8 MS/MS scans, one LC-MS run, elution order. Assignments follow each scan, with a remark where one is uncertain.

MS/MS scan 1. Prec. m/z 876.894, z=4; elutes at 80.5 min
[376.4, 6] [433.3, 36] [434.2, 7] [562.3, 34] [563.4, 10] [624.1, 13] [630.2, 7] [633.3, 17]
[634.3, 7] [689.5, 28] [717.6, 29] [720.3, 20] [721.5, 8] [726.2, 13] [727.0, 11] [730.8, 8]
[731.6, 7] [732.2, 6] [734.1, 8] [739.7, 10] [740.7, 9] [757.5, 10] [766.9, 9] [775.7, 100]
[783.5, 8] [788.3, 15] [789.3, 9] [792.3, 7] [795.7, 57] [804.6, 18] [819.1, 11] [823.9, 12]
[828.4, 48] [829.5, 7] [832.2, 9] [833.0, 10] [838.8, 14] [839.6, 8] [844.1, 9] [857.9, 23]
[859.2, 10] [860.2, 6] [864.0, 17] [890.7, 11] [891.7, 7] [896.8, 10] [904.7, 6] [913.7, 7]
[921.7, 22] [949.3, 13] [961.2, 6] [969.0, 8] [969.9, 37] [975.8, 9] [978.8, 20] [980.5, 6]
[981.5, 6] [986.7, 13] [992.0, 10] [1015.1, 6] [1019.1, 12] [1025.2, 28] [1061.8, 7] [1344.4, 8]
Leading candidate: [+229.1629]-LWTSASDQQMTEFSNPS[+79.9663]PSTS[+79.9663]ISAEGK[+229.1629] [0.25]; or [+229.1629]-LWTSASDQQMTEFSNPS[+79.9663]PS[+79.9663]TSISAEGK[+229.1629] [0.20]; or [+229.1629]-LWTSASDQQMTEFSNPSPS[+79.9663]TS[+79.9663]ISAEGK[+229.1629] [0.15]; or [+229.1629]-LWTSASDQQMTEFSNPS[+79.9663]PST[+79.9663]SISAEGK[+229.1629] [0.10]
Positional isomers that this scan does not fully resolve.
Assigned peaks, taking the likeliest candidate:
[376.4, 6] [y(1)] [433.3, 36] [y(2)] [434.2, 7] [y(2) isotope] [562.3, 34] [y(3)] [563.4, 10] [y(3) isotope] [624.1, 13] [unassigned] [630.2, 7] [b(3)] [633.3, 17] [y(4)]
[634.3, 7] [y(4) isotope] [689.5, 28] [a(4) or b(10)(2+)] [717.6, 29] [unassigned] [720.3, 20] [y(5)] [721.5, 8] [y(5) isotope] [726.2, 13] [unassigned] [727.0, 11] [unassigned] [730.8, 8] [unassigned]
[731.6, 7] [unassigned] [732.2, 6] [unassigned] [734.1, 8] [unassigned] [739.7, 10] [unassigned] [740.7, 9] [unassigned] [757.5, 10] [unassigned] [766.9, 9] [unassigned] [775.7, 100] [y(12)(2+)]
[783.5, 8] [y(13)-98(2+)] [788.3, 15] [b(5)] [789.3, 9] [b(5) isotope] [792.3, 7] [unassigned] [795.7, 57] [unassigned] [804.6, 18] [unassigned] [819.1, 11] [unassigned] [823.9, 12] [unassigned]
[828.4, 48] [unassigned] [829.5, 7] [unassigned] [832.2, 9] [y(13)(2+)] [833.0, 10] [unassigned] [838.8, 14] [unassigned] [839.6, 8] [unassigned] [844.1, 9] [unassigned] [857.9, 23] [unassigned]
[859.2, 10] [unassigned] [860.2, 6] [unassigned] [864.0, 17] [unassigned] [890.7, 11] [unassigned] [891.7, 7] [unassigned] [896.8, 10] [unassigned] [904.7, 6] [unassigned] [913.7, 7] [unassigned]
[921.7, 22] [b(14)(2+)] [949.3, 13] [y(15)(2+)] [961.2, 6] [unassigned] [969.0, 8] [unassigned] [969.9, 37] [unassigned] [975.8, 9] [unassigned] [978.8, 20] [b(15)(2+)] [980.5, 6] [unassigned]
[981.5, 6] [unassigned] [986.7, 13] [unassigned] [992.0, 10] [unassigned] [1015.1, 6] [unassigned] [1019.1, 12] [unassigned] [1025.2, 28] [unassigned] [1061.8, 7] [b(17)-98(2+)] [1344.4, 8] [b(22)-98(2+)]

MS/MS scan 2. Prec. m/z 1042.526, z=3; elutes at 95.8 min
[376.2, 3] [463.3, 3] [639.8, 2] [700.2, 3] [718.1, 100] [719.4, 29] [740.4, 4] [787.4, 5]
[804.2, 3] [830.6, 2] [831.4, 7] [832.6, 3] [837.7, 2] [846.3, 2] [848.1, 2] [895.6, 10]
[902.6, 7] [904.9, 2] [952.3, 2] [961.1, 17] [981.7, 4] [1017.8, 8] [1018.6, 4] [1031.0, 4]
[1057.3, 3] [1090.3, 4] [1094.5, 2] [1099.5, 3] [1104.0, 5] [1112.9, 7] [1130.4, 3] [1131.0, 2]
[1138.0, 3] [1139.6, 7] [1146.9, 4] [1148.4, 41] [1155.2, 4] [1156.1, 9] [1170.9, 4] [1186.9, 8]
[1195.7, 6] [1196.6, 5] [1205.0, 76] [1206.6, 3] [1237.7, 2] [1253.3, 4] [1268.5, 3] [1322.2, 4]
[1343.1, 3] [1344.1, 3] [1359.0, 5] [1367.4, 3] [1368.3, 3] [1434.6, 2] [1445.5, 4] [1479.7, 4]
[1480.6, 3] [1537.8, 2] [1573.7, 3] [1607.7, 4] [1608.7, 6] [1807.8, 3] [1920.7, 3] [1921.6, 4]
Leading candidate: [+229.1629]-LEDAES[+79.9663]SNPNLQSLLSTDALPSASK[+229.1629] [0.55]; or [+229.1629]-LEDAESS[+79.9663]NPNLQSLLSTDALPSASK[+229.1629] [0.45]
Positional isomers that this scan does not fully resolve.
Assigned peaks, taking the likeliest candidate:
[376.2, 3] [y(1)] [463.3, 3] [y(2)] [639.8, 2] [unassigned] [700.2, 3] [unassigned] [718.1, 100] [y(5)] [719.4, 29] [unassigned] [740.4, 4] [unassigned] [787.4, 5] [b(5)]
[804.2, 3] [unassigned] [830.6, 2] [unassigned] [831.4, 7] [y(6)] [832.6, 3] [y(6) isotope] [837.7, 2] [unassigned] [846.3, 2] [unassigned] [848.1, 2] [b(13)(2+)] [895.6, 10] [b(14)-18(2+)]
[902.6, 7] [y(7)] [904.9, 2] [unassigned] [952.3, 2] [unassigned] [961.1, 17] [b(15)(2+)] [981.7, 4] [unassigned] [1017.8, 8] [unassigned] [1018.6, 4] [unassigned] [1031.0, 4] [unassigned]
[1057.3, 3] [b(8)-98] [1090.3, 4] [unassigned] [1094.5, 2] [unassigned] [1099.5, 3] [unassigned] [1104.0, 5] [unassigned] [1112.9, 7] [unassigned] [1130.4, 3] [unassigned] [1131.0, 2] [unassigned]
[1138.0, 3] [unassigned] [1139.6, 7] [unassigned] [1146.9, 4] [unassigned] [1148.4, 41] [b(19)(2+)] [1155.2, 4] [unassigned] [1156.1, 9] [b(20)-98(2+)] [1170.9, 4] [unassigned] [1186.9, 8] [unassigned]
[1195.7, 6] [unassigned] [1196.6, 5] [unassigned] [1205.0, 76] [b(20)(2+)] [1206.6, 3] [unassigned] [1237.7, 2] [unassigned] [1253.3, 4] [b(21)(2+)] [1268.5, 3] [b(10)-98] [1322.2, 4] [unassigned]
[1343.1, 3] [y(24)-98(2+)] [1344.1, 3] [unassigned] [1359.0, 5] [unassigned] [1367.4, 3] [unassigned] [1368.3, 3] [unassigned] [1434.6, 2] [unassigned] [1445.5, 4] [unassigned] [1479.7, 4] [b(11)]
[1480.6, 3] [b(11) isotope] [1537.8, 2] [unassigned] [1573.7, 3] [unassigned] [1607.7, 4] [b(12)] [1608.7, 6] [unassigned] [1807.8, 3] [b(14)] [1920.7, 3] [b(15)] [1921.6, 4] [b(15) isotope]

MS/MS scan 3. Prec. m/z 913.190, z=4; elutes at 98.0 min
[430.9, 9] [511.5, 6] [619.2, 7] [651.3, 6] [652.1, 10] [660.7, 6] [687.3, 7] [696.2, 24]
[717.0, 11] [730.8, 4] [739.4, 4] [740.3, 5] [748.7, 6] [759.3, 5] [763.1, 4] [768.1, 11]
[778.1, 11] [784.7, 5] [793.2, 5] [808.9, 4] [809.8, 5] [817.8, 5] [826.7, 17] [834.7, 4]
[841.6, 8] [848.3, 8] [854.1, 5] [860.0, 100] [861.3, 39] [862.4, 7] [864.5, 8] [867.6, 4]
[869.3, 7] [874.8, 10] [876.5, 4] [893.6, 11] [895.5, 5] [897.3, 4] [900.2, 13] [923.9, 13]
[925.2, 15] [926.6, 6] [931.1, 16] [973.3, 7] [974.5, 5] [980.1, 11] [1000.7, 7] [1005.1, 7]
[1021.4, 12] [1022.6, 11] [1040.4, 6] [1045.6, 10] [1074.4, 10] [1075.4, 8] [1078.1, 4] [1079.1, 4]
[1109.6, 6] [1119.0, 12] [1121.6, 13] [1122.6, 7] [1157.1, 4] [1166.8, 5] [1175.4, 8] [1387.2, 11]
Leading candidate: [+229.1629]-INSS[+79.9663]PNVNTTASGVEDLNIIQVTIPDDDNER [0.70]; or [+229.1629]-INS[+79.9663]SPNVNTTASGVEDLNIIQVTIPDDDNER [0.15]
Positional isomers that this scan does not fully resolve.
Assigned peaks, taking the likeliest candidate:
[430.9, 9] [y(7)(2+)] [511.5, 6] [unassigned] [619.2, 7] [unassigned] [651.3, 6] [y(11)(2+)] [652.1, 10] [unassigned] [660.7, 6] [unassigned] [687.3, 7] [unassigned] [696.2, 24] [unassigned]
[717.0, 11] [unassigned] [730.8, 4] [unassigned] [739.4, 4] [unassigned] [740.3, 5] [unassigned] [748.7, 6] [unassigned] [759.3, 5] [unassigned] [763.1, 4] [y(6)] [768.1, 11] [unassigned]
[778.1, 11] [unassigned] [784.7, 5] [unassigned] [793.2, 5] [unassigned] [808.9, 4] [unassigned] [809.8, 5] [unassigned] [817.8, 5] [unassigned] [826.7, 17] [unassigned] [834.7, 4] [unassigned]
[841.6, 8] [unassigned] [848.3, 8] [unassigned] [854.1, 5] [unassigned] [860.0, 100] [y(7)] [861.3, 39] [unassigned] [862.4, 7] [unassigned] [864.5, 8] [unassigned] [867.6, 4] [unassigned]
[869.3, 7] [unassigned] [874.8, 10] [unassigned] [876.5, 4] [unassigned] [893.6, 11] [unassigned] [895.5, 5] [unassigned] [897.3, 4] [unassigned] [900.2, 13] [unassigned] [923.9, 13] [unassigned]
[925.2, 15] [unassigned] [926.6, 6] [unassigned] [931.1, 16] [unassigned] [973.3, 7] [y(8)] [974.5, 5] [unassigned] [980.1, 11] [unassigned] [1000.7, 7] [unassigned] [1005.1, 7] [b(17)(2+)]
[1021.4, 12] [b(7)] [1022.6, 11] [unassigned] [1040.4, 6] [unassigned] [1045.6, 10] [unassigned] [1074.4, 10] [y(9)] [1075.4, 8] [y(9) isotope] [1078.1, 4] [y(19)(2+)] [1079.1, 4] [unassigned]
[1109.6, 6] [unassigned] [1119.0, 12] [b(19)(2+)] [1121.6, 13] [y(20)(2+)] [1122.6, 7] [unassigned] [1157.1, 4] [y(21)(2+)] [1166.8, 5] [unassigned] [1175.4, 8] [unassigned] [1387.2, 11] [unassigned]

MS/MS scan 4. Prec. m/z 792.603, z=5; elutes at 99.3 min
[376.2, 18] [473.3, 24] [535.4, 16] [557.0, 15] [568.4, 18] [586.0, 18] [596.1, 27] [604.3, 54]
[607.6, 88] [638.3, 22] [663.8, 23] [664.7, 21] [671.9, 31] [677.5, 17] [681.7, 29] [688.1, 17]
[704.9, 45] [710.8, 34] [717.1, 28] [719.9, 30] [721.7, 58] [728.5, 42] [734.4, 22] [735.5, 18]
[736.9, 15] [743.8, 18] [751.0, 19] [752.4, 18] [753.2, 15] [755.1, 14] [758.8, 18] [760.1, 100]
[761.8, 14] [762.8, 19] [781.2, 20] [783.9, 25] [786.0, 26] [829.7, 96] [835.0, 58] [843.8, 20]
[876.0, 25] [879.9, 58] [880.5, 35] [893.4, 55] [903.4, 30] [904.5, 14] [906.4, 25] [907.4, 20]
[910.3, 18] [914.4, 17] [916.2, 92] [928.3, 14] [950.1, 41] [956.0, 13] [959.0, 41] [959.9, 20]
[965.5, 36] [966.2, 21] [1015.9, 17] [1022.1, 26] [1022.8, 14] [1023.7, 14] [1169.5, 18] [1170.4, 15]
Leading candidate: [+229.1629]-EVSSRPS[+79.9663]T[+79.9663]PGLSVVSGISATSEDIPNK[+229.1629]IEDLR [0.25]; or [+229.1629]-EVSSRPST[+79.9663]PGLS[+79.9663]VVSGISATSEDIPNK[+229.1629]IEDLR [0.15]; or [+229.1629]-EVS[+79.9663]S[+79.9663]RPSTPGLSVVSGISATSEDIPNK[+229.1629]IEDLR [0.10]; or [+229.1629]-EVS[+79.9663]SRPST[+79.9663]PGLSVVSGISATSEDIPNK[+229.1629]IEDLR [0.05]
Positional isomers that this scan does not fully resolve.
Assigned peaks, taking the likeliest candidate:
[376.2, 18] [unassigned] [473.3, 24] [unassigned] [535.4, 16] [unassigned] [557.0, 15] [unassigned] [568.4, 18] [b(8)-98(2+)] [586.0, 18] [unassigned] [596.1, 27] [unassigned] [604.3, 54] [unassigned]
[607.6, 88] [y(8)(2+)] [638.3, 22] [unassigned] [663.8, 23] [unassigned] [664.7, 21] [unassigned] [671.9, 31] [unassigned] [677.5, 17] [y(16)(3+)] [681.7, 29] [unassigned] [688.1, 17] [unassigned]
[704.9, 45] [unassigned] [710.8, 34] [unassigned] [717.1, 28] [unassigned] [719.9, 30] [unassigned] [721.7, 58] [y(10)(2+)] [728.5, 42] [unassigned] [734.4, 22] [unassigned] [735.5, 18] [unassigned]
[736.9, 15] [unassigned] [743.8, 18] [unassigned] [751.0, 19] [b(11)(2+)] [752.4, 18] [unassigned] [753.2, 15] [unassigned] [755.1, 14] [unassigned] [758.8, 18] [unassigned] [760.1, 100] [unassigned]
[761.8, 14] [unassigned] [762.8, 19] [unassigned] [781.2, 20] [unassigned] [783.9, 25] [unassigned] [786.0, 26] [unassigned] [829.7, 96] [y(12)(2+)] [835.0, 58] [unassigned] [843.8, 20] [unassigned]
[876.0, 25] [unassigned] [879.9, 58] [y(13)(2+)] [880.5, 35] [unassigned] [893.4, 55] [b(14)(2+)] [903.4, 30] [unassigned] [904.5, 14] [unassigned] [906.4, 25] [unassigned] [907.4, 20] [unassigned]
[910.3, 18] [unassigned] [914.4, 17] [unassigned] [916.2, 92] [unassigned] [928.3, 14] [unassigned] [950.1, 41] [unassigned] [956.0, 13] [unassigned] [959.0, 41] [y(15)(2+)] [959.9, 20] [unassigned]
[965.5, 36] [b(16)(2+)] [966.2, 21] [unassigned] [1015.9, 17] [y(16)(2+)] [1022.1, 26] [b(17)(2+)] [1022.8, 14] [unassigned] [1023.7, 14] [unassigned] [1169.5, 18] [unassigned] [1170.4, 15] [unassigned]

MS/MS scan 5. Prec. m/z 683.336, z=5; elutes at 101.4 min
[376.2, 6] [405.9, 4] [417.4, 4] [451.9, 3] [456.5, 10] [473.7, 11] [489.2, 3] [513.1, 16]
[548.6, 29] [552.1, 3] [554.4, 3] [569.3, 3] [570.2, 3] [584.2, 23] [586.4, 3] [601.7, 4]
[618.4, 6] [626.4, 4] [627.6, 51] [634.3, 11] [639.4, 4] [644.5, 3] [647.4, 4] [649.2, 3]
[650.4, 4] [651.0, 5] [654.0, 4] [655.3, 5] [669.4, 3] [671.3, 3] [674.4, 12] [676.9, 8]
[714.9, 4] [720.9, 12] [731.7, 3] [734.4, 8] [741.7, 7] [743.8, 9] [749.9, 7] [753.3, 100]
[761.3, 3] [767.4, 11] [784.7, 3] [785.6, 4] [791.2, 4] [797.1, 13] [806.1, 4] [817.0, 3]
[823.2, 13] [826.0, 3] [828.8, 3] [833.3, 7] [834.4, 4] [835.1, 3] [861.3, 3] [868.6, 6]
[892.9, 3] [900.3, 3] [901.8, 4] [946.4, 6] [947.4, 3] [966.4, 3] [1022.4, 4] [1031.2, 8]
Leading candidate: [+229.1629]-SQASMVINS[+79.9663]DTDDEEEVSAALTLAHLK[+229.1629] [0.65]; or [+229.1629]-SQASMVINSDT[+79.9663]DDEEEVSAALTLAHLK[+229.1629] [0.30]
Positional isomers that this scan does not fully resolve.
Assigned peaks, taking the likeliest candidate:
[376.2, 6] [y(1)] [405.9, 4] [unassigned] [417.4, 4] [unassigned] [451.9, 3] [unassigned] [456.5, 10] [y(6)(2+)] [473.7, 11] [b(7)(2+)] [489.2, 3] [y(2)] [513.1, 16] [y(7)(2+)]
[548.6, 29] [y(8)(2+)] [552.1, 3] [unassigned] [554.4, 3] [unassigned] [569.3, 3] [unassigned] [570.2, 3] [unassigned] [584.2, 23] [y(9)(2+)] [586.4, 3] [unassigned] [601.7, 4] [unassigned]
[618.4, 6] [unassigned] [626.4, 4] [y(3)] [627.6, 51] [y(10)(2+)] [634.3, 11] [unassigned] [639.4, 4] [unassigned] [644.5, 3] [unassigned] [647.4, 4] [unassigned] [649.2, 3] [unassigned]
[650.4, 4] [unassigned] [651.0, 5] [unassigned] [654.0, 4] [unassigned] [655.3, 5] [unassigned] [669.4, 3] [unassigned] [671.3, 3] [unassigned] [674.4, 12] [unassigned] [676.9, 8] [unassigned]
[714.9, 4] [unassigned] [720.9, 12] [unassigned] [731.7, 3] [unassigned] [734.4, 8] [b(5)] [741.7, 7] [unassigned] [743.8, 9] [unassigned] [749.9, 7] [unassigned] [753.3, 100] [unassigned]
[761.3, 3] [unassigned] [767.4, 11] [unassigned] [784.7, 3] [unassigned] [785.6, 4] [unassigned] [791.2, 4] [unassigned] [797.1, 13] [y(13)-18(2+)] [806.1, 4] [unassigned] [817.0, 3] [unassigned]
[823.2, 13] [y(20)(3+)] [826.0, 3] [unassigned] [828.8, 3] [unassigned] [833.3, 7] [b(6)] [834.4, 4] [b(6) isotope] [835.1, 3] [unassigned] [861.3, 3] [unassigned] [868.6, 6] [unassigned]
[892.9, 3] [unassigned] [900.3, 3] [unassigned] [901.8, 4] [unassigned] [946.4, 6] [b(7)] [947.4, 3] [b(7) isotope] [966.4, 3] [unassigned] [1022.4, 4] [unassigned] [1031.2, 8] [unassigned]

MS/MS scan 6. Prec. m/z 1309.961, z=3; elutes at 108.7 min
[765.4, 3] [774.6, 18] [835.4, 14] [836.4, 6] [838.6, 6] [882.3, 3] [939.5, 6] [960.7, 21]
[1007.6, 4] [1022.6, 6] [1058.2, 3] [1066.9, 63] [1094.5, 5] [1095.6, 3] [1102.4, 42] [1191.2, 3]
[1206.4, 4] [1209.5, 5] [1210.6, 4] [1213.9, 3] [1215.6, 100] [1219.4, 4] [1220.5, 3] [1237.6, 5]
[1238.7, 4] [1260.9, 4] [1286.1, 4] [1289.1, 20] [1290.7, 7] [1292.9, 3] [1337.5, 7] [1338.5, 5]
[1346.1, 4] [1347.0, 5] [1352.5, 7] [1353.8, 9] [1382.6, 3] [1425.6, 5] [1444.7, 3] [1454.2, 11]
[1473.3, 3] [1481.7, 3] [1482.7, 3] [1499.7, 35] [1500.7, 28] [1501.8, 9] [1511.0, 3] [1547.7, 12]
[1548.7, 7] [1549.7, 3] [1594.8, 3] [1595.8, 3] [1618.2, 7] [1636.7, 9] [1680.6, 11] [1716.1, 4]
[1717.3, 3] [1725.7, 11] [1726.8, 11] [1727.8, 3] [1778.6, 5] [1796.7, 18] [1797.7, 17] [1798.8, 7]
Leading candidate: [+229.1629]-ST[+79.9663]PVSQLGSADFPEAPDPFQPLGADSGDPFQSK[+229.1629] [0.55]; or [+229.1629]-STPVS[+79.9663]QLGSADFPEAPDPFQPLGADSGDPFQSK[+229.1629] [0.25]; or [+229.1629]-S[+79.9663]TPVSQLGSADFPEAPDPFQPLGADSGDPFQSK[+229.1629] [0.10]; or [+229.1629]-STPVSQLGS[+79.9663]ADFPEAPDPFQPLGADSGDPFQSK[+229.1629] [0.05]
Positional isomers that this scan does not fully resolve.
Assigned peaks, taking the likeliest candidate:
[765.4, 3] [unassigned] [774.6, 18] [y(13)(2+)] [835.4, 14] [y(5)] [836.4, 6] [y(5) isotope] [838.6, 6] [unassigned] [882.3, 3] [unassigned] [939.5, 6] [unassigned] [960.7, 21] [y(16)(2+)]
[1007.6, 4] [unassigned] [1022.6, 6] [unassigned] [1058.2, 3] [unassigned] [1066.9, 63] [y(18)(2+)] [1094.5, 5] [y(8)] [1095.6, 3] [y(8) isotope] [1102.4, 42] [y(19)(2+)] [1191.2, 3] [unassigned]
[1206.4, 4] [unassigned] [1209.5, 5] [y(9)] [1210.6, 4] [y(9) isotope] [1213.9, 3] [unassigned] [1215.6, 100] [y(21)(2+)] [1219.4, 4] [unassigned] [1220.5, 3] [unassigned] [1237.6, 5] [b(10)]
[1238.7, 4] [b(10) isotope] [1260.9, 4] [unassigned] [1286.1, 4] [unassigned] [1289.1, 20] [y(22)(2+)] [1290.7, 7] [unassigned] [1292.9, 3] [unassigned] [1337.5, 7] [unassigned] [1338.5, 5] [unassigned]
[1346.1, 4] [y(23)(2+)] [1347.0, 5] [unassigned] [1352.5, 7] [b(11)] [1353.8, 9] [unassigned] [1382.6, 3] [unassigned] [1425.6, 5] [unassigned] [1444.7, 3] [unassigned] [1454.2, 11] [y(26)(2+)]
[1473.3, 3] [unassigned] [1481.7, 3] [unassigned] [1482.7, 3] [unassigned] [1499.7, 35] [b(12)] [1500.7, 28] [b(12) isotope] [1501.8, 9] [unassigned] [1511.0, 3] [unassigned] [1547.7, 12] [y(13)]
[1548.7, 7] [y(13) isotope] [1549.7, 3] [unassigned] [1594.8, 3] [unassigned] [1595.8, 3] [unassigned] [1618.2, 7] [unassigned] [1636.7, 9] [unassigned] [1680.6, 11] [unassigned] [1716.1, 4] [unassigned]
[1717.3, 3] [unassigned] [1725.7, 11] [b(14)] [1726.8, 11] [b(14) isotope] [1727.8, 3] [unassigned] [1778.6, 5] [unassigned] [1796.7, 18] [b(15)] [1797.7, 17] [b(15) isotope] [1798.8, 7] [unassigned]

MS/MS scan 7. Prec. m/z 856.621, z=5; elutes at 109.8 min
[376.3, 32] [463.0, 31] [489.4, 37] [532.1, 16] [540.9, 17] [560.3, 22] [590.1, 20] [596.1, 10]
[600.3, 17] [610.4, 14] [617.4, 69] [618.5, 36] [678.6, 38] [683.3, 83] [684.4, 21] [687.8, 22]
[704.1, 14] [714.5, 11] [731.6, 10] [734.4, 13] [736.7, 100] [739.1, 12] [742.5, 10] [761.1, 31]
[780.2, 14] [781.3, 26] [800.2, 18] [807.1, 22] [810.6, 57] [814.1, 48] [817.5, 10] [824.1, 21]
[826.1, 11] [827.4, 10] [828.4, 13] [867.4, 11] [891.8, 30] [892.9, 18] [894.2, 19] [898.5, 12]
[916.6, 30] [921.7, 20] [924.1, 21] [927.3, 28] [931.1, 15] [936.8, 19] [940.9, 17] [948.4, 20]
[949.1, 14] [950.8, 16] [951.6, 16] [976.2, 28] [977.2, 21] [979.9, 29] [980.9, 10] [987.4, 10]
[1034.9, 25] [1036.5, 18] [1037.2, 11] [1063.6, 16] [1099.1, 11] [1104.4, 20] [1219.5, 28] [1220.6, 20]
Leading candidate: [+229.1629]-EGALT[+79.9663]PPPFPSSFELAQENGPGM[+15.9949]QPPVSS[+79.9663]PPLGALK[+229.1629] [0.55]; or [+229.1629]-EGALTPPPFPSS[+79.9663]FELAQENGPGM[+15.9949]QPPVSS[+79.9663]PPLGALK[+229.1629] [0.10]; or [+229.1629]-EGALTPPPFPS[+79.9663]SFELAQENGPGM[+15.9949]QPPVSS[+79.9663]PPLGALK[+229.1629] [0.10]; or [+229.1629]-EGALT[+79.9663]PPPFPSSFELAQENGPGM[+15.9949]QPPVS[+79.9663]SPPLGALK[+229.1629] [0.10]
Positional isomers that this scan does not fully resolve.
Assigned peaks, taking the likeliest candidate:
[376.3, 32] [y(1)] [463.0, 31] [y(7)(2+)] [489.4, 37] [y(2)] [532.1, 16] [unassigned] [540.9, 17] [unassigned] [560.3, 22] [y(3)] [590.1, 20] [unassigned] [596.1, 10] [unassigned]
[600.3, 17] [b(4)] [610.4, 14] [unassigned] [617.4, 69] [y(4)] [618.5, 36] [y(4) isotope] [678.6, 38] [unassigned] [683.3, 83] [b(5)-98] [684.4, 21] [b(5)-98 isotope] [687.8, 22] [unassigned]
[704.1, 14] [unassigned] [714.5, 11] [unassigned] [731.6, 10] [unassigned] [734.4, 13] [unassigned] [736.7, 100] [unassigned] [739.1, 12] [unassigned] [742.5, 10] [unassigned] [761.1, 31] [unassigned]
[780.2, 14] [unassigned] [781.3, 26] [b(5)] [800.2, 18] [unassigned] [807.1, 22] [unassigned] [810.6, 57] [unassigned] [814.1, 48] [unassigned] [817.5, 10] [unassigned] [824.1, 21] [unassigned]
[826.1, 11] [unassigned] [827.4, 10] [y(6)] [828.4, 13] [unassigned] [867.4, 11] [unassigned] [891.8, 30] [unassigned] [892.9, 18] [unassigned] [894.2, 19] [unassigned] [898.5, 12] [unassigned]
[916.6, 30] [unassigned] [921.7, 20] [unassigned] [924.1, 21] [unassigned] [927.3, 28] [unassigned] [931.1, 15] [unassigned] [936.8, 19] [unassigned] [940.9, 17] [unassigned] [948.4, 20] [unassigned]
[949.1, 14] [unassigned] [950.8, 16] [unassigned] [951.6, 16] [unassigned] [976.2, 28] [unassigned] [977.2, 21] [unassigned] [979.9, 29] [unassigned] [980.9, 10] [unassigned] [987.4, 10] [unassigned]
[1034.9, 25] [unassigned] [1036.5, 18] [y(18)(2+)] [1037.2, 11] [unassigned] [1063.6, 16] [unassigned] [1099.1, 11] [unassigned] [1104.4, 20] [b(18)(2+)] [1219.5, 28] [b(9)] [1220.6, 20] [b(9) isotope]

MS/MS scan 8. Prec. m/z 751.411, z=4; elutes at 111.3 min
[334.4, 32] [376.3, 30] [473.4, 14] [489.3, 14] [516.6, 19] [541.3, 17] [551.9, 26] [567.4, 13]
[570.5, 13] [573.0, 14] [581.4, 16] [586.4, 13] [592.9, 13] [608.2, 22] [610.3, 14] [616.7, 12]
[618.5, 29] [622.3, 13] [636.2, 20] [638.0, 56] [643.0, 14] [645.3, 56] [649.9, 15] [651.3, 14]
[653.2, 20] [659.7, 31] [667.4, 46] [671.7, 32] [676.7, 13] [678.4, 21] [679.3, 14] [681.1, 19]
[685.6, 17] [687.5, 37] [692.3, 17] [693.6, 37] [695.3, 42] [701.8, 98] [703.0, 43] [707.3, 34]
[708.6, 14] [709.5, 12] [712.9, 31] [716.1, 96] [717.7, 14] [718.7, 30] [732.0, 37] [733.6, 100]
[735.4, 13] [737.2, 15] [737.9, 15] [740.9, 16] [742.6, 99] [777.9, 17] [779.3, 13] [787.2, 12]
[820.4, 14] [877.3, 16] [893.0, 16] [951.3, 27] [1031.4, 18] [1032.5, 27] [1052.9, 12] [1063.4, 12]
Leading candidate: [+229.1629]-GIPLATGDTS[+79.9663]PEPELLPGAPLPPPK[+229.1629] [0.65]; or [+229.1629]-GIPLAT[+79.9663]GDTSPEPELLPGAPLPPPK[+229.1629] [0.10]; or [+229.1629]-GIPLATGDT[+79.9663]SPEPELLPGAPLPPPK[+229.1629] [0.10]
Positional isomers that this scan does not fully resolve.
Assigned peaks, taking the likeliest candidate:
[334.4, 32] [y(4)(2+)] [376.3, 30] [y(1)] [473.4, 14] [y(2)] [489.3, 14] [unassigned] [516.6, 19] [unassigned] [541.3, 17] [unassigned] [551.9, 26] [unassigned] [567.4, 13] [unassigned]
[570.5, 13] [y(3)] [573.0, 14] [unassigned] [581.4, 16] [unassigned] [586.4, 13] [unassigned] [592.9, 13] [unassigned] [608.2, 22] [unassigned] [610.3, 14] [b(4)] [616.7, 12] [unassigned]
[618.5, 29] [unassigned] [622.3, 13] [unassigned] [636.2, 20] [unassigned] [638.0, 56] [unassigned] [643.0, 14] [unassigned] [645.3, 56] [unassigned] [649.9, 15] [unassigned] [651.3, 14] [unassigned]
[653.2, 20] [unassigned] [659.7, 31] [unassigned] [667.4, 46] [y(4)] [671.7, 32] [unassigned] [676.7, 13] [unassigned] [678.4, 21] [unassigned] [679.3, 14] [unassigned] [681.1, 19] [unassigned]
[685.6, 17] [unassigned] [687.5, 37] [unassigned] [692.3, 17] [unassigned] [693.6, 37] [unassigned] [695.3, 42] [unassigned] [701.8, 98] [unassigned] [703.0, 43] [unassigned] [707.3, 34] [unassigned]
[708.6, 14] [unassigned] [709.5, 12] [unassigned] [712.9, 31] [unassigned] [716.1, 96] [b(12)-18(2+)] [717.7, 14] [unassigned] [718.7, 30] [unassigned] [732.0, 37] [unassigned] [733.6, 100] [unassigned]
[735.4, 13] [unassigned] [737.2, 15] [unassigned] [737.9, 15] [unassigned] [740.9, 16] [unassigned] [742.6, 99] [unassigned] [777.9, 17] [y(13)(2+)] [779.3, 13] [unassigned] [787.2, 12] [unassigned]
[820.4, 14] [unassigned] [877.3, 16] [unassigned] [893.0, 16] [unassigned] [951.3, 27] [b(16)(2+)] [1031.4, 18] [unassigned] [1032.5, 27] [unassigned] [1052.9, 12] [unassigned] [1063.4, 12] [b(19)(2+) or b(20)-98(2+)]

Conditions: The sample is from Homo sapiens. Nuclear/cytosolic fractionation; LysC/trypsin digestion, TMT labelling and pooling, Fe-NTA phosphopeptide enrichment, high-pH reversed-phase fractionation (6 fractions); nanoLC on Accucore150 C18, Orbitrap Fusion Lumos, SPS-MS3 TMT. Recorded for this sample: strain: HEK293T; material: cells; extract: phosphopeptide enrichment (Fe-NTA); fraction: 6. Digested with trypsin. Acquisition details: instrument Orbitrap Fusion Lumos, fragmentation CID. Fragment masses are of low resolution, good to about 0.5 m/z.